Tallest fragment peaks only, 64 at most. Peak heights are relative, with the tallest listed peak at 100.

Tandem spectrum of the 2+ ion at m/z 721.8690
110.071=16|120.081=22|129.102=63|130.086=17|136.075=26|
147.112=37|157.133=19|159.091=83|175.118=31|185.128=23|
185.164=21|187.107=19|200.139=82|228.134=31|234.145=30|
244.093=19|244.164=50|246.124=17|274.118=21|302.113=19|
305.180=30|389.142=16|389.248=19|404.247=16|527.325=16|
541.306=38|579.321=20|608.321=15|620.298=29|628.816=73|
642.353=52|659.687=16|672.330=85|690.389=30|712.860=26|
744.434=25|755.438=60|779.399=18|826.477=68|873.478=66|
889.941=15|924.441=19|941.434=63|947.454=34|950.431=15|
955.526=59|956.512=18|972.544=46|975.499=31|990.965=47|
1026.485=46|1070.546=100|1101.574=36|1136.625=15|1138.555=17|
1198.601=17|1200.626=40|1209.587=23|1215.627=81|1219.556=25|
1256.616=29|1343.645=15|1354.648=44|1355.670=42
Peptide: VSWDEALTHVASK (confidence 99%)
Formula: C64H99N17O21; Monoisotopic mass: 1441.7201 Da; Precursor error: +2.3 ppm; Share of listed intensity explained: 49%; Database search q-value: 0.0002; Precursor neutral mass: 1441.723 Da; Residues whose order the peaks leave open: none
Interpreted peaks: immonium H 110.071; y1-H2O 129.102; y1-NH3 130.086; y1 147.112; AL-CO internal 157.133; immonium W 159.091; AL internal 185.128; b2 187.107; y2 234.145; SW-CO internal 246.124; SW internal 274.118; WD internal 302.113; y3 305.180; SWD internal 389.142; y4 404.247; y5 541.306; y11-NH3 2+ 620.298; y11 2+ 628.816; y6 642.353; y12 2+ 672.330; parent-H2O 2+ 712.860; y7 755.438; y8 826.477; y9 955.526; y10 1070.546; b10 1138.555; b11 1209.587; y11 1256.616; y12 1343.645

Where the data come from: Experimental condition: organism: Loripes orbiculatus with symbionts (Candidatus Thiodiazotropha taylori, Shewanella sp.); material: gill tissue; setting: intertidal seagrass sediment. The proteins underwent trypsin digestion. Mass spectrometer: Q Exactive HF. Fragmentation method: HCD.